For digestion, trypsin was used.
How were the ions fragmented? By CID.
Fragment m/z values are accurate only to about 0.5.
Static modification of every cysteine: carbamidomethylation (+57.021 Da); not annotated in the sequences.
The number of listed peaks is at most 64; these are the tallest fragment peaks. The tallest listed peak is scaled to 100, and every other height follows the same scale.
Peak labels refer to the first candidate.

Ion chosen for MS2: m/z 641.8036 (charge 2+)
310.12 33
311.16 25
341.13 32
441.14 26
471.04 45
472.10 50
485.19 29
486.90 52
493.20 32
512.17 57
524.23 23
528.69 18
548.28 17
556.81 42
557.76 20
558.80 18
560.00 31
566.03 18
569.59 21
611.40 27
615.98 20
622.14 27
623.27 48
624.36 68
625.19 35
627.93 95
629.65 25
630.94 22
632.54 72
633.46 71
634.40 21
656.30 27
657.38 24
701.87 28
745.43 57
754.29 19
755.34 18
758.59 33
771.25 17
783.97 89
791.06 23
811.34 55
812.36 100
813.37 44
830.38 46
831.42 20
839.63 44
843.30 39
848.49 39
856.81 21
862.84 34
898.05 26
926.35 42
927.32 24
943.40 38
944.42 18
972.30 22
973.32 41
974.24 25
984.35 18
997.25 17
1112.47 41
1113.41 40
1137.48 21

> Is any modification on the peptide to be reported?
No.

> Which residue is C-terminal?
Lysine, written K.

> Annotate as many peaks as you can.
310.12 -> y2 +YK, 623.27 -> y5 +EAL, 754.29 -> y6 +M, 811.34 -> y7 +G, 926.35 -> y8 +D, 1112.47 -> y10 +DA, 556.81 -> y10(2+), 472.10 -> b5, 973.32 -> b10, 771.25 -> b8-H2O, 632.54 -> precursor-H2O(2+), 927.32 -> y8 M+1, 974.24 -> b10 M+1

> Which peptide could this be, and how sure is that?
{"GIDADGMEALYK": "secure, 99%"}